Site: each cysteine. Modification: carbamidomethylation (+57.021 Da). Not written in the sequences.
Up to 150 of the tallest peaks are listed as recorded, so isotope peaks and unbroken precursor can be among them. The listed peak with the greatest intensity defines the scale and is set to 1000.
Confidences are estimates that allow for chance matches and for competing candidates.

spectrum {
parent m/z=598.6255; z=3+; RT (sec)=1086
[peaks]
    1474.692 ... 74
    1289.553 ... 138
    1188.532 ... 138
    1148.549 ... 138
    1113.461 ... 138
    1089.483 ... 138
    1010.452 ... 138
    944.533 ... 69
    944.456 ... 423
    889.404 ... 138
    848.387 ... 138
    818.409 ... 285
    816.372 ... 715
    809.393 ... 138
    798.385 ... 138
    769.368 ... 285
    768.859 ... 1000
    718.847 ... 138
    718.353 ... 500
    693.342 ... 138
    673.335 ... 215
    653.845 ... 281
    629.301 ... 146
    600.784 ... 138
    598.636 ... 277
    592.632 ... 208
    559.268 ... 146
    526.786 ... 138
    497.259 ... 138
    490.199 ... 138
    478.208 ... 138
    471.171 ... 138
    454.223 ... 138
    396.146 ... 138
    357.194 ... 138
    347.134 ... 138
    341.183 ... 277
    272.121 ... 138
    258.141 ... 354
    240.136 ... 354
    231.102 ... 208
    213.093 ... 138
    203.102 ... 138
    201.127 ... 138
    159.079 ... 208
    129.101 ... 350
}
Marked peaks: 129.101 (y1-H2O); 159.079 (b2); 240.136 (b3-H2O); 258.141 (b3); 341.183 (b4-H2O); 471.171 (internal PEED); 559.268 (b6); 768.859 (y14^2+); 769.368 (y14^2+ isotope); 809.393 (y15-H2O^2+); 816.372 (y7); 818.409 (y15^2+); 944.456 (y8); 1148.549 (y10)
Rank 1: GTVTEASGFKPEEDAQK
Confidence in the match: highly likely
Other candidates: none found
Formula: C76H120N20O30; Calculated mass: 1792.8479 Da; Share of listed intensity explained: 48%; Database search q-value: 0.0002; Neutral mass: 1792.855 Da; Order taken from the database: G1-T2, T4-A6, G8-F9, P11-K17

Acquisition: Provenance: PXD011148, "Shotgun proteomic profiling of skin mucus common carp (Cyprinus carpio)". The sample under study is from Cyprinus carpio. The sample: material: skin mucus; treatment: Ichthyophthirius multifiliis exposure by cohabitation; time: 1 day post-exposure; group: exposed 1 day. Proteolytic enzyme: trypsin. Measured on TripleTOF 5600.